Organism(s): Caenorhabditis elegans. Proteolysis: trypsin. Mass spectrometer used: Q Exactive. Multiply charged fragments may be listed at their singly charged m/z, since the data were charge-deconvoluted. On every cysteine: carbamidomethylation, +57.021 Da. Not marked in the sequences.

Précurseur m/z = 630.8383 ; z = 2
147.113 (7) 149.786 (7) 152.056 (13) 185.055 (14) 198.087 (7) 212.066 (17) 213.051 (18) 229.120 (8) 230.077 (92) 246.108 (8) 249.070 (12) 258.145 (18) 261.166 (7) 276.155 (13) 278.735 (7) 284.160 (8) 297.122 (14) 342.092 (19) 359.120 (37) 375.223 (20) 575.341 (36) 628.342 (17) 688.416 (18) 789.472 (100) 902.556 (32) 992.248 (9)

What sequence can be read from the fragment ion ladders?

A neutral mass of 1259.662 Da follows from the precursor at m/z 630.8383 with charge 2+.

For the y series, read from the C-terminus and start from water plus a proton (19.018):
y1 147.113: +128.095 = K
y2 276.155: +129.042 = E
y3 375.223: +99.068 = V
y5 575.341: +200.118 = a gap (could be L/I + S, or T + V, in either order)
y6 688.416: +113.075 = L/I
y7 789.472: +101.056 = T
y8 902.556: +113.084 = L/I
Interval from the last y ion to the full peptide (MH+): 358.11 = an open gap

Series: b; read from: N-terminus; start: a proton (1.007):
b2 230.077: +229.070 = a gap (could be D + N, in either order)
b3 359.120: +129.043 = E

Together the steps give (229.070 Da)ELTL(200.118 Da)VEK, with each open stretch written as its mass. I and L are not distinguished.

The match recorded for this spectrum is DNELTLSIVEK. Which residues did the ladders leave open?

DN weighs 229.070, for the gap of 229.070.
SI weighs 200.116, for the gap of 200.118.
Total: 1259.661 Da calculated, 1259.662 Da from the precursor.

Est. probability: 99%
Matched peaks:
147.113,y1
276.155,y2
375.223,y3
575.341,y5
688.416,y6
789.472,y7
902.556,y8
230.077,b2
359.120,b3
258.145,y2-H2O
212.066,b2-H2O
213.051,b2-NH3
342.092,b3-NH3
229.120,int VE